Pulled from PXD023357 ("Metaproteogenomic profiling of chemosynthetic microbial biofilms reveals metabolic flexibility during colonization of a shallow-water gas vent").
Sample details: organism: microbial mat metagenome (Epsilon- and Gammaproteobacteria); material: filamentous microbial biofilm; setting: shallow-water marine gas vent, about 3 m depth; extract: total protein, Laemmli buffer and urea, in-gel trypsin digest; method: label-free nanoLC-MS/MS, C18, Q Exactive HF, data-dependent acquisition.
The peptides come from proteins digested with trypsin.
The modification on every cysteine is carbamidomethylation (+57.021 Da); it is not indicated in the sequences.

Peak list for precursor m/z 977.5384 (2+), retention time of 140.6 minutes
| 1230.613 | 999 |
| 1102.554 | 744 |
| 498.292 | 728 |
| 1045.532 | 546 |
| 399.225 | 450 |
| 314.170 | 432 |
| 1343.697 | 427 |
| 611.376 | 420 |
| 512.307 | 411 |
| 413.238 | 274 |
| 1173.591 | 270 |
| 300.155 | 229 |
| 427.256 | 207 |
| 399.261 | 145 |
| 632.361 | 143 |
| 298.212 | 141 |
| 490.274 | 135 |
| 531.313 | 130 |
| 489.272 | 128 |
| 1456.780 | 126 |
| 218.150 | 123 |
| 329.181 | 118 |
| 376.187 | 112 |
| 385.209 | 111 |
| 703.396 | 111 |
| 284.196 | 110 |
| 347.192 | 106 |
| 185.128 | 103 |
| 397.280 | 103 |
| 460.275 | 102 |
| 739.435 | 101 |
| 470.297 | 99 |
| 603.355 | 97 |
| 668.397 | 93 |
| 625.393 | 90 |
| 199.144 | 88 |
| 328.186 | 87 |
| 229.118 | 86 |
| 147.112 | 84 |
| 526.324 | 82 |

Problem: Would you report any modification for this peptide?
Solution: No, nothing to report.

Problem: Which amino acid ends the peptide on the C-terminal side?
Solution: Lysine (K).

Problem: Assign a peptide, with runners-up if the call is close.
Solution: VVDIAIIGAGPGGMATAIEAK
Estimated confidence: 99%

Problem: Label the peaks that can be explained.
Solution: y1 147.112, int(IA) 185.128, b2 199.144, y2 218.150, int(DI) 229.118, int(IIG) 284.196, int(IAI) 298.212, int(DIA) 300.155, b3 314.170, int(VDI) 328.186, y3-H2O 329.181, y3 347.192, int(AIEA) 385.209, int(VDIA) 399.225, a4 399.261, int(DIAI) 413.238, b4 427.256, y4 460.275, a5 470.297, b5 498.292, y5 531.313, b6 611.376, y6 632.361, y7 703.396, y11 1045.532, y12 1102.554, y13 1173.591, y14 1230.613, y15 1343.697, y16 1456.780

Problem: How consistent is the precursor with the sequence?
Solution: Computed m/z 977.5375, giving +0.9 ppm error.

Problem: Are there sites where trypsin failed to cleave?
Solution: No missed sites.

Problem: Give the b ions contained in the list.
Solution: b2, b3, b4, b5 and b6.

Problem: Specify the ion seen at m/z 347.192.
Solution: Ion y3 is the peak at m/z 347.192: the last 3 residues (EAK), charge 1+.